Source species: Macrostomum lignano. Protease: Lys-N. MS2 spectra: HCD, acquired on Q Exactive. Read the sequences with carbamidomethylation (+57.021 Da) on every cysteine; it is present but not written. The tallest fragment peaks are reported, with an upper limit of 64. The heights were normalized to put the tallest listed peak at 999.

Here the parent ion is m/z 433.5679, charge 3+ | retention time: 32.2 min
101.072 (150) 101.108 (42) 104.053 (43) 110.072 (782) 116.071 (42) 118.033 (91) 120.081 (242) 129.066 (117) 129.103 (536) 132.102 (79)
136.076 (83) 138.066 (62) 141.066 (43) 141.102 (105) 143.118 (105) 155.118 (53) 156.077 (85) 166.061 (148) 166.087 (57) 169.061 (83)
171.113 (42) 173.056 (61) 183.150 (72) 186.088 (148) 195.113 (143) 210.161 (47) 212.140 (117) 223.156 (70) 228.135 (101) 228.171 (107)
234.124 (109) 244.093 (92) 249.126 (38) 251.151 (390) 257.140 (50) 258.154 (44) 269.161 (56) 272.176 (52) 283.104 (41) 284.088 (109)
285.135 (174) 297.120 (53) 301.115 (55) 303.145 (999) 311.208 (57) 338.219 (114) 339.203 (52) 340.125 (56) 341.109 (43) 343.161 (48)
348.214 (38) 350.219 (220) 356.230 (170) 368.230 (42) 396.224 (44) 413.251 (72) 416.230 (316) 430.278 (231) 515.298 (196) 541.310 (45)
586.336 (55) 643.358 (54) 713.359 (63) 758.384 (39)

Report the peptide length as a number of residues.
Residues: 12.

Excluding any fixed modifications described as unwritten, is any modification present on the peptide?
No, none to report.

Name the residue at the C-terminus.
Phenylalanine, symbol F.

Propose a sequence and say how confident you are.
KVQGQDGAVIHF
How sure: 99%

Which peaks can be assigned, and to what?
303.145 (y2); 110.072 (immonium H); 251.151 (IH internal); 416.230 (y3); 120.081 (immonium F); 350.219 (VIH internal); 515.298 (y4); 285.135 (y2-H2O); 356.230 (b3); 101.072 (immonium Q); 186.088 (QG internal); 129.066 (GA internal); 338.219 (b3-H2O); 228.171 (b2); 143.118 (AV-CO internal); 228.135 (VQ internal); 244.093 (QD internal); 413.251 (b4); 223.156 (IH-CO internal); 713.359 (b7); 173.056 (DG internal); 166.087 (y1); 586.336 (y5); 301.115 (GQD internal); 643.358 (y6); 339.203 (b3-NH3); 343.161 (DGAV internal); 210.161 (b2-H2O); 541.310 (b5); 258.154 (y4^2); 396.224 (b4-NH3); 171.113 (AV internal); 101.108 (a1); 758.384 (y7)

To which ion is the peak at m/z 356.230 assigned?
For m/z 356.230, the assignment is b3: the first 3 residues (KVQ), charge 1+.

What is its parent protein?
Small ubiquitin-related modifier (BOX15_Mlig002796g1, A0A267EYF5), residues 26 to 37; number of other genes with the same peptide: 3.